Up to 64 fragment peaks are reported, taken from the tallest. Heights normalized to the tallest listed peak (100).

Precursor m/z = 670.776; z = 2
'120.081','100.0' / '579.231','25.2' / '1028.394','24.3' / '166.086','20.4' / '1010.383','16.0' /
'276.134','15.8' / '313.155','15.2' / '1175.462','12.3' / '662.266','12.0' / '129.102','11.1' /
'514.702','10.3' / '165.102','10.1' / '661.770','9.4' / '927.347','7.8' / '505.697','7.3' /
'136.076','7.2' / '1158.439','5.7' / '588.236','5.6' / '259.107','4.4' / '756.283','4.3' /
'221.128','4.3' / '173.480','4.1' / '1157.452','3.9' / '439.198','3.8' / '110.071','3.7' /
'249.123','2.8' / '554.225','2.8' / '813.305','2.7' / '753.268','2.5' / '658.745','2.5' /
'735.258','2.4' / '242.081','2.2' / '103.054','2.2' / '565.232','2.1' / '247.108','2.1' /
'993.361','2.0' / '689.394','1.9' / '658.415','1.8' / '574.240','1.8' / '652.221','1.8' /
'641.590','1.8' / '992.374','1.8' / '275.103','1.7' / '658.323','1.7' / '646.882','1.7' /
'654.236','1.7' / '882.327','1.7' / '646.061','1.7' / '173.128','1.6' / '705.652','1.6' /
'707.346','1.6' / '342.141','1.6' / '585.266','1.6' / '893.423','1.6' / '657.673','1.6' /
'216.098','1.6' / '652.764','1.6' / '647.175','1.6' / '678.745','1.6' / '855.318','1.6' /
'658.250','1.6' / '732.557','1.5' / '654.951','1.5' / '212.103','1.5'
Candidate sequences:
1. FQYDDSGNTFF: very strong
Calculated monoisotopic mass: 1339.5357 Da
Bonds covered: 8 of 10
Order not fixed by the main ion series: F1-Q2, D5-S6
Fragment assignments: 166.09 (y1) | 313.16 (y2) | 585.27 (y5) | 276.13 (b2) | 439.20 (b3) | 554.23 (b4) | 756.28 (b6) | 813.31 (b7) | 927.35 (b8) | 1028.39 (b9) | 1175.46 (b10) | 259.11 (b2-NH3) | 652.22 (b5-NH3) | 1010.38 (b9-H2O) | 1157.45 (b10-H2O) | 1158.44 (b10-NH3) | 661.77 (parent-H2O^2) | 662.27 (parent-NH3^2) | 216.10 (internal NT) | 221.13 (internal TF-CO) | 249.12 (internal TF) | 120.08 (imm. F) | 136.08 (imm. Y)

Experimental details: Taxonomy: Homo sapiens. Experimental condition: run type: fraction series; strain: SK-N-MC expressing HLA-A*02:01; material: cells; health: Ewing sarcoma; treatment: interferon gamma; dose: 100 IU/mL; time: 24 h; extract: HLA class I peptides (bb7.2 immunoprecipitation); fraction: 5. Prep note: protease digestion skipped. The instrument was Orbitrap Fusion, and the fragmentation method was HCD.